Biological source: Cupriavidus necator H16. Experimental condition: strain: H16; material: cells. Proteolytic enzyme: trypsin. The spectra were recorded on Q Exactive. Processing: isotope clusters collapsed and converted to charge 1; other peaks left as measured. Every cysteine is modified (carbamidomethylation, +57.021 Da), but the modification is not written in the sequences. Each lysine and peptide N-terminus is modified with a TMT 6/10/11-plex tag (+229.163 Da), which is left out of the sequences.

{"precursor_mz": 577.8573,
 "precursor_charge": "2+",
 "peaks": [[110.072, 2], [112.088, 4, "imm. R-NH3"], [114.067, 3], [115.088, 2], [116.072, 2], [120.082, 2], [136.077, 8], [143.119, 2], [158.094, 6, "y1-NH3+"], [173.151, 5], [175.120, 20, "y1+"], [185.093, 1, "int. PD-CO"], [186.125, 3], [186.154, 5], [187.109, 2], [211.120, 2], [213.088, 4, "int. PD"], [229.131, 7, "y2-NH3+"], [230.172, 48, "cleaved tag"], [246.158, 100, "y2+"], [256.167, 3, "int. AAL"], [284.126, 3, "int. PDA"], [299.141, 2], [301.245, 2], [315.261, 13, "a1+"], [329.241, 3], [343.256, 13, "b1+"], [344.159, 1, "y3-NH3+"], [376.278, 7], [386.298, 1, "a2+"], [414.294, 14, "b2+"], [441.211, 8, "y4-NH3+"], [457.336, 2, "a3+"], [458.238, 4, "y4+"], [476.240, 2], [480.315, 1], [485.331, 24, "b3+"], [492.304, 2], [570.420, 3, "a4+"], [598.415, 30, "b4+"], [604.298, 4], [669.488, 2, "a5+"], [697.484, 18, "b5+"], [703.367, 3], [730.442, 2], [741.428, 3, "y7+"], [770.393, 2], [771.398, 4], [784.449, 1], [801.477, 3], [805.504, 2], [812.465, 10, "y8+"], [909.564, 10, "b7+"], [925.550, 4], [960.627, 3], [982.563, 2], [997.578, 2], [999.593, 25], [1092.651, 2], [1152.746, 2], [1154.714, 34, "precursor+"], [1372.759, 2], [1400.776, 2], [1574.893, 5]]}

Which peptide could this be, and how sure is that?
{"IAALVPDAR": "very high, 99%"}

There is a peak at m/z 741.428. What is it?
Assignment for m/z 741.428: y7+, i.e. the last 7 residues (ALVPDAR), charge 1+.